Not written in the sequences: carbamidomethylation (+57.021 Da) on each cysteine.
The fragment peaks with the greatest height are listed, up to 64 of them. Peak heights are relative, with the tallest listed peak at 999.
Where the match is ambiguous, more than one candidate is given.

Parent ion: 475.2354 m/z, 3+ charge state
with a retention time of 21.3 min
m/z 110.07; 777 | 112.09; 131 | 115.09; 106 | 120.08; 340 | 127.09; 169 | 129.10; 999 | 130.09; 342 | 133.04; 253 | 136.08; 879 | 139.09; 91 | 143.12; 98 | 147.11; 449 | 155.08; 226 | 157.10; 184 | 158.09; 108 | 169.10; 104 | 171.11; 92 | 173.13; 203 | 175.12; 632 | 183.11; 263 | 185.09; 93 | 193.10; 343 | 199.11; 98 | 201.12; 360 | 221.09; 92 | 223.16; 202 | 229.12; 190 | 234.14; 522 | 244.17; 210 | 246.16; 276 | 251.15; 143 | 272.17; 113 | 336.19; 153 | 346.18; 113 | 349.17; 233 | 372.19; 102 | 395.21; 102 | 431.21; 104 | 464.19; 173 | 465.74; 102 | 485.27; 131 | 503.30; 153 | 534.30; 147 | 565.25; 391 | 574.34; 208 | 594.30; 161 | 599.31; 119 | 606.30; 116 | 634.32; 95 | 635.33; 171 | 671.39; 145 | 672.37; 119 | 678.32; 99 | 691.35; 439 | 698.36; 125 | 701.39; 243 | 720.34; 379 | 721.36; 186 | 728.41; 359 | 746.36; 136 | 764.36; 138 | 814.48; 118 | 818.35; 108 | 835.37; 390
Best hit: KQDLSSSLTDDSK
Probability correct: 99%
PTMs: none; Formula: C57H98N16O26; Theoretical neutral mass: 1422.6838 Da; Matched intensity: 29%; Bonds covered: 8 of 12; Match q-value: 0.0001; Taxon: Homo sapiens; Neutral mass: 1422.684 Da; Order not shown by the fragments: K1-D3
Peaks accounted for:
- 147.11: y1 +K
- 234.14: y2 +S
- 349.17: y3 +D
- 464.19: y4 +D
- 565.25: y5 +T
- 678.32: y6 +L
- 372.19: b3 +KQD
- 485.27: b4 +L
- 746.36: b7 +SSS
- 129.10: y1-H2O
- 130.09: y1-NH3
- 835.37: y8-NH3
- 120.08: b2-H2O(2+)

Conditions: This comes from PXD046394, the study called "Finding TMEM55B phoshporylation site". Taxon: Homo sapiens. Sample details: strain: U2OS; material: cells; genotype: TMEM55B wild type-GFP expression (adenovirus); extract: GFP pull-down, gel band, chymotrypsin digest. Spectra from Orbitrap Fusion Lumos, fragmentation method HCD.